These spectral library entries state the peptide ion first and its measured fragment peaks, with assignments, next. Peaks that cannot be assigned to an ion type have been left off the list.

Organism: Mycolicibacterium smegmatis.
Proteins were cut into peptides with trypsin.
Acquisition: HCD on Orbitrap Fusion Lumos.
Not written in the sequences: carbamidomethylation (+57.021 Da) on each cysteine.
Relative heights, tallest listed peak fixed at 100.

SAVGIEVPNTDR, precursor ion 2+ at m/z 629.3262
159.076; 22 [b2],
175.118; 35 [y1],
315.166; 28 [b4],
602.286; 100 [y5],
701.353; 46 [y6],
812.383; 27 [y7-18],
830.395; 100 [y7],
1000.502; 50 [y9]
Conf.: 0.99

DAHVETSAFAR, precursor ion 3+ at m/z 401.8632
110.071; 15 [imm H],
120.080; 33 [imm F],
159.076; 9 [a2],
175.118; 41 [y1],
191.117; 14 [internal AF-28],
197.115; 11 [y3(2+)],
209.102; 5 [internal AH],
209.139; 6 [internal HV-28],
219.112; 10 [internal AF],
229.128; 14 [y2-17],
237.134; 9 [internal HV],
246.155; 51 [y2],
306.118; 10 [b3-18],
324.129; 61 [b3],
376.196; 9 [y3-17],
393.223; 100 [y3],
423.197; 30 [b4],
437.212; 3 [internal AHVE],
464.260; 58 [y4],
524.244; 4 [a5],
533.281; 4 [y5-18],
551.291; 25 [y5],
552.239; 26 [b5],
635.276; 15 [b6-18],
652.338; 4 [y6],
653.286; 7 [b6],
722.307; 8 [b7-18],
740.317; 3 [b7],
793.341; 2 [b8-18]
Conf.: 0.99